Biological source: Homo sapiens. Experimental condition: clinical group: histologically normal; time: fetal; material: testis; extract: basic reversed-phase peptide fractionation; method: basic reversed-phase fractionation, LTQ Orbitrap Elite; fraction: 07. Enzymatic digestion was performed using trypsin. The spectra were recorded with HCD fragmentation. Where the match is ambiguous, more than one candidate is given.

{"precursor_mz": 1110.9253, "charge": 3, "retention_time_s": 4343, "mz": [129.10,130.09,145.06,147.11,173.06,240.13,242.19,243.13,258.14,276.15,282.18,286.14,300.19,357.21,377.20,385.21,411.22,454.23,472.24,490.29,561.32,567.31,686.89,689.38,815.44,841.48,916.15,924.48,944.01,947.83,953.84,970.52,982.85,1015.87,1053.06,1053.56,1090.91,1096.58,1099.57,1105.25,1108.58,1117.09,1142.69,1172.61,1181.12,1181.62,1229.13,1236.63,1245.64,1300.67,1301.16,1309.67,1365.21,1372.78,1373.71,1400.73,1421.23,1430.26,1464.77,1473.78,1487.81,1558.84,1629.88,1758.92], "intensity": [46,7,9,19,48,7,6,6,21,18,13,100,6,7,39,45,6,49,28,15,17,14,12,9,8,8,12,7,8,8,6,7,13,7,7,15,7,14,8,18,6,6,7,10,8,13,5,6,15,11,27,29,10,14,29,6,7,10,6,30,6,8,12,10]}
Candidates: {"(carb)-ELVSLKQEQQAFKEAADTERLALQALTEK": "confident, 99%"}
Modified residues: carbamylation on the N-terminus
Chemical formula: C144H240N40O50
Calculated monoisotopic mass: 3329.7467 Da
Intensity explained: 91%
Bond coverage: 23 of 28
Protein: Cytoskeleton-associated protein 4 (CKAP4, Q07065)
Position in protein: 327-355
Taxon: Homo sapiens
Neutral mass: 3329.754 Da
Order not fixed by the main ion series: A11-F12, T18-E19, R20-L23
Annotation: 147.11 y1 | 276.15 y2 | 377.20 y3 | 490.29 y4 | 561.32 y5 | 689.38 y6 | 1142.69 y10 | 1372.78 y12 | 686.89 y12 2+ | 1487.81 y13 | 1558.84 y14 | 1629.88 y15 | 815.44 y15 2+ | 1758.92 y16 | 944.01 y17 2+ | 1053.06 y19 2+ | 1117.09 y20 2+ | 1181.12 y21 2+ | 1245.64 y22 2+ | 1309.67 y23 2+ | 1373.71 y24 2+ | 1430.26 y25 2+ | 1473.78 y26 2+ | 982.85 y26 3+ | 1015.87 y27 3+ | 1053.56 y28 3+ | 173.06 b1 | 286.14 b2 | 385.21 b3 | 472.24 b4 | 357.21 b6 2+ | 841.48 b7 | 970.52 b8 | 1421.23 b25 2+ | 129.10 y1-H2O | 130.09 y1-NH3 | 1108.58 y20-NH3 2+ | 1172.61 y21-NH3 2+ | 1236.63 y22-H2O 2+ | 1300.67 y23-H2O 2+ | 1301.16 y23-NH3 2+ | 1365.21 y24-NH3 2+ | 1464.77 y26-H2O 2+ | 454.23 b4-H2O | 567.31 b5-H2O | 145.06 a1 | 258.14 a2 | 1105.25 prec-NH3 3+ | 242.19 int(LK) | 282.18 int(LVS-H2O) | 300.19 int(LVS) | 1181.62 y21 2+ iso1